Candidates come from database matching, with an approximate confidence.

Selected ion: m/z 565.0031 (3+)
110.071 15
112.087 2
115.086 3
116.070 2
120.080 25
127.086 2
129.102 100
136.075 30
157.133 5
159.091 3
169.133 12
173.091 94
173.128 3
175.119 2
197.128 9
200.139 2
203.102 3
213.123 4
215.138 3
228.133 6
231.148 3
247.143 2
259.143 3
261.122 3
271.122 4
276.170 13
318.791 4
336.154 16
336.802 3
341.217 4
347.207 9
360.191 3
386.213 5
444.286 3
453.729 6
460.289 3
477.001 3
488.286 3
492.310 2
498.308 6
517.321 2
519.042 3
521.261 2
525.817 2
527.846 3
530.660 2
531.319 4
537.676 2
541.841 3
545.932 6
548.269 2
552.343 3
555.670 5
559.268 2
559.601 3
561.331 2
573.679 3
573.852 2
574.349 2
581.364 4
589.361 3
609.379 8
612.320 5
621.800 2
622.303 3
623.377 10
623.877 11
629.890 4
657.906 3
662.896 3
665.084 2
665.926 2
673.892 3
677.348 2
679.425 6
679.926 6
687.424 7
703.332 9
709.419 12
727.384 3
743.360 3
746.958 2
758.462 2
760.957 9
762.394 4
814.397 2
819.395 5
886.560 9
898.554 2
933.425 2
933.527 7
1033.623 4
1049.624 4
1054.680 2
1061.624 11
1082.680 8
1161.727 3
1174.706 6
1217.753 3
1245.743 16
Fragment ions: y2 at 173.091, y3 at 336.154, y12^2+ at 673.892, y13^2+ at 709.419, b2 at 276.170, b3 at 347.207, b4 at 460.289, b9 at 1033.623, b9^2+ at 517.321, b10 at 1161.727, b10^2+ at 581.364, b11^2+ at 629.890, b12^2+ at 679.425, b13^2+ at 760.957, b2-17 at 259.143, PVY internal at 360.191, KPVY internal at 488.286, R-17 immonium at 112.087, F immonium at 120.080, Y immonium at 136.075, b12^2+ M+1 at 679.926
Peptide candidates:
1. FKAIKARFAKPVYPG, 99%
Calculated mass: 1691.9875 Da; Error: -0.0 ppm; Bond coverage: 8 of 14; Source protein: Peroxisomal multifunctional enzyme type 2 (HSD17B4, P51659); Residues: 556-570; Organism: Homo sapiens; Measured neutral mass: 1691.987 Da; Residues the ladder does not order: F1-K2, K5-A9, P14-G15

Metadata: The sample was taken from Homo sapiens. Sample details: material: tumor tissue; clinical group: clear cell renal cell carcinoma; extract: HLA class II peptides (Tü39 and L243 immunoprecipitation). No protease digestion was performed before the peptides were measured. Instrument used: LTQ Orbitrap. Fragmentation used: HCD.